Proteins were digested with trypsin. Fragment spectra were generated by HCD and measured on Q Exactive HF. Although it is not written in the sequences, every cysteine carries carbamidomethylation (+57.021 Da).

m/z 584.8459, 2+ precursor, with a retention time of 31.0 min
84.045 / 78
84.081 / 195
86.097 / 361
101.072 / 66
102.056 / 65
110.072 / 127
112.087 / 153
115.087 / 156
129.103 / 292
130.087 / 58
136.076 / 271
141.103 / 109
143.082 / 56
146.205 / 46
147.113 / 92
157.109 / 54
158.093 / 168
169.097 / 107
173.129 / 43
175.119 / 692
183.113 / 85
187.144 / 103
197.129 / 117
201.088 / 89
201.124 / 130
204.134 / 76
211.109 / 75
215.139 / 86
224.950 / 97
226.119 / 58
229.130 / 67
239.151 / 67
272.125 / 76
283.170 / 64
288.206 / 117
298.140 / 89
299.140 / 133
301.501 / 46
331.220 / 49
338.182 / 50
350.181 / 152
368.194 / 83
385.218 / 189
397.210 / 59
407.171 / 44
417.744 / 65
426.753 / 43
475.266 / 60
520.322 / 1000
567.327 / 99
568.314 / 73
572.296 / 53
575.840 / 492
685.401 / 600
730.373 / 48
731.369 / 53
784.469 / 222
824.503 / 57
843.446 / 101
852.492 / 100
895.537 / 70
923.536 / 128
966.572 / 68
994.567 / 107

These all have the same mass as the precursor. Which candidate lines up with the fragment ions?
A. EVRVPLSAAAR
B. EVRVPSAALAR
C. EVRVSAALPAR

EVRVPLSAAAR, listed as A. Matching the b and y ions to the spectrum gives 10 for A, 7 for B and 7 for C.

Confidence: 99%
Assignments: 84.045 is imm. E-H2O, 86.097 is imm. L/I, 102.056 is a1, 112.087 is imm. R-NH3, 115.087 is int AA-CO, 143.082 is int AA, 157.109 is y1-H2O, 158.093 is y1-NH3, 175.119 is y1, 197.129 is int VP, 201.124 is a2, 211.109 is b2-H2O, 229.130 is y2-NH3, 368.194 is b3-NH3, 385.218 is b3, 417.744 is b8-H2O 2+, 426.753 is b8 2+, 475.266 is y5, 520.322 is y10 2+, 575.840 is p-H2O 2+, 685.401 is y7, 784.469 is y8, 824.503 is a8, 852.492 is b8, 895.537 is a9, 923.536 is b9, 966.572 is a10, 994.567 is b10